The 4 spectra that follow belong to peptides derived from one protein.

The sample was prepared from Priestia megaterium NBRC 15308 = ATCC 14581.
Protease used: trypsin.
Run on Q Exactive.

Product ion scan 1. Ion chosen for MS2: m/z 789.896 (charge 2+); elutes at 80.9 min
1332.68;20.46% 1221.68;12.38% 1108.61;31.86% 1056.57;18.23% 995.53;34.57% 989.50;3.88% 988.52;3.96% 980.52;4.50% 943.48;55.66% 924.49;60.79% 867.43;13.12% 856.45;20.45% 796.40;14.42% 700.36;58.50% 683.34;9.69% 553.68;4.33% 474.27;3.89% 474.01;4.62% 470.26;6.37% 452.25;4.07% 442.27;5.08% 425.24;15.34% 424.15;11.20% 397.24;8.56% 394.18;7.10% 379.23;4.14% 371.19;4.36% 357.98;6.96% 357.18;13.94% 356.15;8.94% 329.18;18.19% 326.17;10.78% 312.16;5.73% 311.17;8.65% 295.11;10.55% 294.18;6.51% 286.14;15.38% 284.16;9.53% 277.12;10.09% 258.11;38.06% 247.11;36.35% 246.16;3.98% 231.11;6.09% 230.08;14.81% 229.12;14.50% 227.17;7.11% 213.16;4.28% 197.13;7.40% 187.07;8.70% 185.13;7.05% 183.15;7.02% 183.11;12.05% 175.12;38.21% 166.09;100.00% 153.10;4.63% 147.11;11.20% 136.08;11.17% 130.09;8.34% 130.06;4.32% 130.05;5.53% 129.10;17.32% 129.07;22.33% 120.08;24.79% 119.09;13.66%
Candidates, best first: {"VM(+15.99)FEISGVPEEVAR": 0.99}
Assigned peaks: {"700.36": "y6", "943.48": "y9", "175.12": "y1", "247.11": "b2", "120.08": "imm(F)", "1332.68": "y12", "856.45": "y8", "1056.57": "y10", "183.11": "b2-64", "424.15": "internal-M(+15.99)FE", "326.17": "internal-VPE", "683.34": "y6-17", "356.15": "internal-PEE", "394.18": "b3", "246.16": "y2", "474.27": "y4"}
Probable second peptide in the scan: AGEVLLAPVRDYFK/2 at m/z 789.44, with b2 129.07, y1 147.11, b3 258.11, y2 294.18, b4 357.18, b5 470.26, y7 924.49, y8 995.53, y9 1108.61

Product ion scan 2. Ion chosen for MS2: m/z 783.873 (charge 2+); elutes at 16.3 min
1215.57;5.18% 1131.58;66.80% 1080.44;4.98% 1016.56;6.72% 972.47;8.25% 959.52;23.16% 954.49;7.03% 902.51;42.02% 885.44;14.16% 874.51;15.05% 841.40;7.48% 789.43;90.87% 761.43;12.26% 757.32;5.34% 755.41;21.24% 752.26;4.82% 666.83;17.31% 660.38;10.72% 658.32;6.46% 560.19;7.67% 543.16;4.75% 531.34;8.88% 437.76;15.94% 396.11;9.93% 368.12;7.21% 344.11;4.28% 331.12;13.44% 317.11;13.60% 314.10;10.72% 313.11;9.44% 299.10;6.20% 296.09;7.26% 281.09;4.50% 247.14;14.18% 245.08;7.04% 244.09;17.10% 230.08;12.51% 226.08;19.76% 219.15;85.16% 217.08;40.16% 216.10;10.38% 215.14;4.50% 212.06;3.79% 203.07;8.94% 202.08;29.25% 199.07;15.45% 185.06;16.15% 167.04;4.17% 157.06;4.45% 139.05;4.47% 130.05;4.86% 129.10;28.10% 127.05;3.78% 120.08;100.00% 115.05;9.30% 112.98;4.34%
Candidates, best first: {"FVKREEIGGDSNES": 0.99}
Assigned peaks: {"120.08": "imm(F)", "789.43": "b6", "219.15": "a2", "1131.58": "b10", "902.51": "b7", "217.08": "y2-18", "202.08": "internal-SN", "959.52": "b8", "226.08": "internal-NE-18", "666.83": "b12^2", "244.09": "internal-NE", "185.06": "internal-DS-18", "874.51": "a7", "247.14": "b2", "317.11": "internal-DSN", "331.12": "y3-18", "230.08": "internal-GGD", "761.43": "a6", "660.38": "b5", "216.10": "internal-NE-28", "115.05": "internal-GG", "203.07": "internal-DS", "531.34": "b4", "1016.56": "b9", "658.32": "b12-17^2", "299.10": "internal-DSN-18"}

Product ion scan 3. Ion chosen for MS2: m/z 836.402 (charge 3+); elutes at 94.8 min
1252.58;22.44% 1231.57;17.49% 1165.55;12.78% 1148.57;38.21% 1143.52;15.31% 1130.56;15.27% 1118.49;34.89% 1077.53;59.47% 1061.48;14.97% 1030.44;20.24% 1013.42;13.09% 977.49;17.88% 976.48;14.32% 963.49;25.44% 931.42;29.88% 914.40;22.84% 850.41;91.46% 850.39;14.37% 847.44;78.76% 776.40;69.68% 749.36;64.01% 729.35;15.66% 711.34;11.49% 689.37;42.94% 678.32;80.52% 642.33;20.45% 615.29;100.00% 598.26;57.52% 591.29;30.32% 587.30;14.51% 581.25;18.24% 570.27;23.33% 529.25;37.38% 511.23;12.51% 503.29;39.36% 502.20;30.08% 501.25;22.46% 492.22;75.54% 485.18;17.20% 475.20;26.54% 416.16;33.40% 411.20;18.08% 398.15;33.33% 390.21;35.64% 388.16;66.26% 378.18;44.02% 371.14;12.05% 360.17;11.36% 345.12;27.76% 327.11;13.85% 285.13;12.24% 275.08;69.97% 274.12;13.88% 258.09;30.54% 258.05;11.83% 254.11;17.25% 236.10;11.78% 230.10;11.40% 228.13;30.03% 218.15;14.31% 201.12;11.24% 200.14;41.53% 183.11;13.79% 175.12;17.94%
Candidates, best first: {"GGTEVHFGEFGLQATEASWITNR": 0.99}
Assigned peaks: {"847.44": "y7", "776.40": "y6", "1077.53": "y9", "689.37": "y5", "503.29": "y4", "1148.57": "y10", "390.21": "y3", "1118.49": "b11", "914.40": "b9", "175.12": "y1", "1231.57": "b12", "1130.56": "y10-18", "976.48": "y8"}

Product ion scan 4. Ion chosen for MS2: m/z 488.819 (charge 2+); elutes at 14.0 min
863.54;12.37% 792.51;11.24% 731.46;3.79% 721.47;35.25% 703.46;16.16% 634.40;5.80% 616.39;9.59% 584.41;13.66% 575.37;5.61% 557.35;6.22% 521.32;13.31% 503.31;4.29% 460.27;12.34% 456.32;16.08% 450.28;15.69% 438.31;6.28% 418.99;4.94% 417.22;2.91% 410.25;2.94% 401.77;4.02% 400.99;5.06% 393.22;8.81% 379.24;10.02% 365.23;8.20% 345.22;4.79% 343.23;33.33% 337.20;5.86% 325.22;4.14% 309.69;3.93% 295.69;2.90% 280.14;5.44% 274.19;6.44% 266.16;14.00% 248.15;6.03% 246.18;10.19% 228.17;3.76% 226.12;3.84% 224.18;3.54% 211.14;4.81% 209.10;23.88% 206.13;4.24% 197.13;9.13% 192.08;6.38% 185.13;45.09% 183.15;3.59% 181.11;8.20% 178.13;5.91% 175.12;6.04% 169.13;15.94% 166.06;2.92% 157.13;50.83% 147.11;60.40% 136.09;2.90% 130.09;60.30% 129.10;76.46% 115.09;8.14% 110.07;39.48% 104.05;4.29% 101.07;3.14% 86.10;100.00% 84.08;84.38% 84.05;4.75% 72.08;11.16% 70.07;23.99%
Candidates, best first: {"LAAHKLPVK": 0.99}
Assigned peaks: {"86.10": "imm(L/I)", "84.08": "imm(K-17)", "129.10": "y1-18", "147.11": "y1", "130.09": "y1-17", "157.13": "a2", "185.13": "b2", "110.07": "imm(H)", "721.47": "y6", "343.23": "y3", "70.07": "imm(P)", "209.10": "internal-AH", "703.46": "a7", "456.32": "y4", "169.13": "internal-PV-28", "450.28": "internal-AHKL", "266.16": "internal-HK", "584.41": "y5", "521.32": "b5", "863.54": "y8", "792.51": "y7", "72.08": "imm(V)", "246.18": "y2", "379.24": "internal-HKL", "616.39": "b6-18", "197.13": "internal-PV", "393.22": "b4", "181.11": "internal-AH-28", "365.23": "a4", "438.31": "y4-18", "337.20": "internal-AHK", "634.40": "b6", "280.14": "internal-AAH", "211.14": "internal-LP", "503.31": "b5-18", "325.22": "y3-18", "731.46": "b7", "228.17": "a3", "183.15": "internal-LP-28"}

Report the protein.
Large ribosomal subunit protein uL16 (rplP, A0A0B6ABA7).

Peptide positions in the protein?
GGTEVHFGEFGLQATEASWITNR (23-45), VMFEISGVPEEVAR (102-115), LAAHKLPVK (120-128), FVKREEIGGDSNES (131-144).

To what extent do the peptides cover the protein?
A total of 60 of 144 residues (42%).